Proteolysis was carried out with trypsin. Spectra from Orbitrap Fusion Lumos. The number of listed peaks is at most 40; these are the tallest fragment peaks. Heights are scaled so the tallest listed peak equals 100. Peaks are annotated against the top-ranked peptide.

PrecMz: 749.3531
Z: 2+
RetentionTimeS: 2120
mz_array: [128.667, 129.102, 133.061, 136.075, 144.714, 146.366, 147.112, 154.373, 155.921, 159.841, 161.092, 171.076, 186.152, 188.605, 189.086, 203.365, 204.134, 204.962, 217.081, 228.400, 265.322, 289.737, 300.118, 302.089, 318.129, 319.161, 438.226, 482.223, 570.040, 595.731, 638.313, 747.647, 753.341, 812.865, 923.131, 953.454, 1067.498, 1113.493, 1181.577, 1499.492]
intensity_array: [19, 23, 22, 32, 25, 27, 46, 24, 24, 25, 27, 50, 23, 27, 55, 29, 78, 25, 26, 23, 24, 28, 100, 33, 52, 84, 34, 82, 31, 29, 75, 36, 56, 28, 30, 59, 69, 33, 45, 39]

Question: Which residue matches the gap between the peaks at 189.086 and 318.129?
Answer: The peaks are 129.043 apart, matching glutamate (E) with residue mass 129.043.

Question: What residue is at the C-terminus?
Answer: Lysine (K)

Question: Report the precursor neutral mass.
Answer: Subtract 1.00728 from the m/z and multiply the result by 2: 1496.692 Da.

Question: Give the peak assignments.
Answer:
- 147.112: y1 +K
- 204.134: y2 +G
- 319.161: y3 +N(deam)
- 482.223: y4 +Y
- 638.313: y6 +GV
- 753.341: y7 +D
- 953.454: y9 +SL
- 1067.498: y10 +N
- 189.086: b2 +TS
- 318.129: b3 +E
- 129.102: y1-H2O
- 171.076: b2-H2O
- 300.118: b3-H2O
- 161.092: a2
- 217.081: int(SE)
- 136.075: immonium Y

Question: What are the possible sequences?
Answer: TSELNSLDGVYN(deam)GK (confidence 99%)